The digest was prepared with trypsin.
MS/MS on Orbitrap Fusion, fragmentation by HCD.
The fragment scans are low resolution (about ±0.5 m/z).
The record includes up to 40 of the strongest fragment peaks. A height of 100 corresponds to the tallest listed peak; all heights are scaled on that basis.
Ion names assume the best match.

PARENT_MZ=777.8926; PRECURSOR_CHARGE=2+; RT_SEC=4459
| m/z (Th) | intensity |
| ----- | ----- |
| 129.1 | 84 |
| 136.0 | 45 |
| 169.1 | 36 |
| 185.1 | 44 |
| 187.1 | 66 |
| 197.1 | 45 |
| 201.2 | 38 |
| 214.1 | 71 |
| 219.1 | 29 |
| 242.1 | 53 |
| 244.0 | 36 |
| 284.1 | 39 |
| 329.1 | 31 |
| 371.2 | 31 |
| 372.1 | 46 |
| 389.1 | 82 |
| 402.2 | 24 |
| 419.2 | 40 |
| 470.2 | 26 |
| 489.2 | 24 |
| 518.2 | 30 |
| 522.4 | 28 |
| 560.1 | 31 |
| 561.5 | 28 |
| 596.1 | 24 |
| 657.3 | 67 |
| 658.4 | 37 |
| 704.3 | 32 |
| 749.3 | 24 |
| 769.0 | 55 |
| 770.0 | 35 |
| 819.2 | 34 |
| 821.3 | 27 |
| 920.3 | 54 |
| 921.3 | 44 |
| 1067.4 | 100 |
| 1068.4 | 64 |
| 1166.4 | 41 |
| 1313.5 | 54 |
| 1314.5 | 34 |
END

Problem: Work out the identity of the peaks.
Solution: y4 (419.2); y5 +V (518.2); y7 +GE (704.3); y8 +D (819.2); y9 +T (920.3); y10 +F (1067.4); y11 +V (1166.4); y12 +F (1313.5); y12++ (657.3); b2 +QL (242.1); b3 +F (389.1); y4-NH3 (402.2); b3-NH3 (372.1); b4-H2O (470.2); a2 (214.1); precursor-H2O++ (769.0); y10 iso1 (1068.4); y12 iso1 (1314.5)

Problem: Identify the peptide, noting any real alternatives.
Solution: QLFVFTDGEVGNTK (prob. 99%)

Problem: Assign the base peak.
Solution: m/z 1067.4: y10, the last 10 residues (FTDGEVGNTK), charge 1+.

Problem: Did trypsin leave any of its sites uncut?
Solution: No missed cleavages.